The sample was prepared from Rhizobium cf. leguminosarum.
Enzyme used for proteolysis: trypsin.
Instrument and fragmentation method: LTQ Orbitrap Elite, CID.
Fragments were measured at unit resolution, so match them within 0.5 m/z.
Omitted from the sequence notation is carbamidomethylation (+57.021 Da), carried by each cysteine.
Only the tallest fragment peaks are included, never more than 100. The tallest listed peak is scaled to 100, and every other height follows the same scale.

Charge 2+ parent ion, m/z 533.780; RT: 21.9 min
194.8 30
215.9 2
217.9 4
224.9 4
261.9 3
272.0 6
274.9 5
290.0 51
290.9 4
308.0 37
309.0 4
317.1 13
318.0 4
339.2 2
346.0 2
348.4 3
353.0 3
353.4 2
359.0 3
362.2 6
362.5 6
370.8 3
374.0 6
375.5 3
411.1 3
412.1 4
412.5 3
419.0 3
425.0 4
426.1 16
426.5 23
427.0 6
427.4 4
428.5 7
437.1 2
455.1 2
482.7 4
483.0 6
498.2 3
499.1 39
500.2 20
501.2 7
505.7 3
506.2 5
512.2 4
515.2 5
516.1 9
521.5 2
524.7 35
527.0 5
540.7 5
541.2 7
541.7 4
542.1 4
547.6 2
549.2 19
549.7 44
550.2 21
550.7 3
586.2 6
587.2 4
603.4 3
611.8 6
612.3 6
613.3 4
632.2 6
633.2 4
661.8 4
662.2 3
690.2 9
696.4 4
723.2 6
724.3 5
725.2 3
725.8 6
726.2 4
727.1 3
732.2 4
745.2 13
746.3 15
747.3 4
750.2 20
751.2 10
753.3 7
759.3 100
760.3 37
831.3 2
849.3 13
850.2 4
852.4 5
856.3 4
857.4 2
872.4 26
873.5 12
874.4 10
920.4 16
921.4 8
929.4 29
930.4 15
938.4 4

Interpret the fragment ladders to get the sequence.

Since the precursor at m/z 533.780 has charge 2+, its neutral mass is 1065.545 Da.

y-ion ladder, read starting at the C-terminus, from H2O plus a proton (19.018):
y? 317.1: +298.1 = a gap, left open
y? 662.2: +345.1 = a gap, left open
y? 759.3: +97.1 = P
y? 872.4: +113.1 = L/I
y? 929.4: +57.0 = G
Delta mass, final y ion to intact peptide (MH+): 137.2 = H

b ions, from the N-terminus, starting at a proton (1.007):
b2 194.8: +193.8 = tentatively G + H, or P + P, order unknown
b3 308.0: +113.2 = L/I
b? 750.2: +442.2 = a gap, left open
b? 849.3: +99.1 = V
b? 920.4: +71.1 = A
The gap from the last b ion to the whole peptide (MH+, less water) is 128.1, which corresponds to K/Q

From these steps alone: HGLP(345.1 Da)VA(K/Q). L is written for L/I.

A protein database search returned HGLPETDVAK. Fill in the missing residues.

345.1 = ETD (calculated 345.117)
The whole peptide comes to 1065.545 Da, against 1065.545 measured.

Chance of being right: 99%
Identified fragments: y3 = 317.1, y6 = 662.2, y7 = 759.3, y8 = 872.4, y9 = 929.4, b2 = 194.8, b3 = 308.0, b7 = 750.2, b8 = 849.3, b9 = 920.4, y5-H2O = 515.2, b3-H2O = 290.0, b7-H2O = 732.2, b8-H2O = 831.3, b5-H2O or y5-NH3 = 516.1, prec-H2O++ = 524.7, b7 isotope = 751.2, y7 isotope = 760.3, b8 isotope = 850.2, y8 isotope = 873.5, b9 isotope = 921.4, y9 isotope = 930.4